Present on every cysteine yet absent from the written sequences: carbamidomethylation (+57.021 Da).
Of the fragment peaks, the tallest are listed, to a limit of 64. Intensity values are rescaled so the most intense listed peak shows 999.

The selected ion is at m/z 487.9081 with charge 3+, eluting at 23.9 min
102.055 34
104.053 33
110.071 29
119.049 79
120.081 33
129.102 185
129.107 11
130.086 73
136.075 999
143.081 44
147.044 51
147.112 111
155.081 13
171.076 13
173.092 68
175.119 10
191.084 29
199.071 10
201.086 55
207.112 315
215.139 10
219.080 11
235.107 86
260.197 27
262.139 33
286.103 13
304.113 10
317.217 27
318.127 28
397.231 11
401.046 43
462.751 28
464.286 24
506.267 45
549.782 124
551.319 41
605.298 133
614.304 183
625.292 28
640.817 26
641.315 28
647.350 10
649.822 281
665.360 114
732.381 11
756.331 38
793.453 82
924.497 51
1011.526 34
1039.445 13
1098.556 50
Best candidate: YAESSMKNSFGLK
Estimated confidence: 99%
PTMs: none
Formula: C64H100N16O21S
Monoisotopic mass: 1460.6970 Da
From protein: Rab-like protein 6 (RABL6, Q3YEC7)
Observed mass: 1460.702 Da
Order not fixed by the main ion series: none
Assigned peaks: 136.075 (immonium Y), 207.112 (a2), 649.822 (y12++), 129.102 (y1-H2O), 614.304 (y11++), 605.298 (y11-H2O++), 549.782 (y10++), 665.360 (y6), 147.112 (y1), 235.107 (b2), 793.453 (y7), 130.086 (y1-NH3), 173.092 (int AE-CO), 201.086 (int AE), 924.497 (y8), 1098.556 (y10), 506.267 (y9++), 551.319 (y5), 1011.526 (y9), 102.055 (immonium E), 104.053 (immonium M), 120.081 (immonium F), 191.084 (int SM-CO), 641.315 (y12-NH3++), 462.751 (y8++), 260.197 (y2), 317.217 (y3), 640.817 (y12-H2O++), 464.286 (y4), 286.103 (int ESS-H2O), 219.080 (int SM), 397.231 (y7++), 647.350 (y6-H2O), 304.113 (int ESS)

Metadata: This sample is of Homo sapiens origin. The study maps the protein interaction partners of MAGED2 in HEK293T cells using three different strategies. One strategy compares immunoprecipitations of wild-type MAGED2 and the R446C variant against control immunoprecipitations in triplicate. Experimental condition: strain: HEK293T; material: cells. Enzyme: trypsin. Frag. method: HCD.